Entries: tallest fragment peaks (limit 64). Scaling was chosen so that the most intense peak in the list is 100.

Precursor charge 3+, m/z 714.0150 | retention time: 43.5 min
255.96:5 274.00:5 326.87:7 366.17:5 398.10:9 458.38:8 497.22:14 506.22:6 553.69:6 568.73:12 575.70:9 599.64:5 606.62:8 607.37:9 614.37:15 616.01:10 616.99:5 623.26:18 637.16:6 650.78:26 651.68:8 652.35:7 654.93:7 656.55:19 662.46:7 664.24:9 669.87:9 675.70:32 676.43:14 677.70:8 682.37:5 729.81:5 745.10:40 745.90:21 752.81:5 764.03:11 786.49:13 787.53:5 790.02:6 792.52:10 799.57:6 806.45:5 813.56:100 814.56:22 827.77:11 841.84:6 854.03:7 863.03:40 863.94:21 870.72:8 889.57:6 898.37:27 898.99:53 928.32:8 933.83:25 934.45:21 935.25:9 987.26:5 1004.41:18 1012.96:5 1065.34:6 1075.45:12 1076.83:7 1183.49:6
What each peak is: 458.38 y(4); 614.37 y(6); 786.49 y(8); 1004.41 y(9); 1075.45 y(10); 606.62 y(11)²⁺; 745.10 y(13)²⁺; 813.56 y(14)²⁺; 863.03 y(15)²⁺; 575.70 y(15)³⁺; 898.37 y(16)²⁺; 933.83 y(17)²⁺; 623.26 y(17)³⁺; 1012.96 y(19)²⁺; 675.70 y(19)³⁺; 274.00 b(3); 652.35 b(7); 928.32 b(9); 1065.34 b(10); 568.73 b(11)²⁺; 677.70 b(12)²⁺; 764.03 b(14)²⁺; 792.52 b(15)²⁺; 841.84 b(16)²⁺; 662.46 y(12)-H2O²⁺; 854.03 y(15)-H2O²⁺; 889.57 y(16)-H2O²⁺; 255.96 b(3)-H2O; 398.10 b(5)-H2O; 497.22 b(6)-H2O or y(13)³⁺; 787.53 y(8) M+1
Putative IDs:
- DGTAAVHFEHAW[Dioxidation]GDGVAVLR 90%
Precursor mass error: +4.6 ppm
Bonds covered: 13 of 19
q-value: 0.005
Protein: Carnitine O-palmitoyltransferase 2, mitochondrial (Cpt2, P52825)
Location: 363-382
Protein's organism: Mus musculus
Order not shown by the fragments: G2-T3, F8-E9, G13-D14, A17-R20

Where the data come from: The sample material stems from Mus musculus. Conditions of this sample: material: heart ventricle lysate. The proteins were cleaved with trypsin. The instrument was LTQ Orbitrap Discovery, and the fragmentation method was CID. Expect fragment mass errors of up to 0.5 m/z.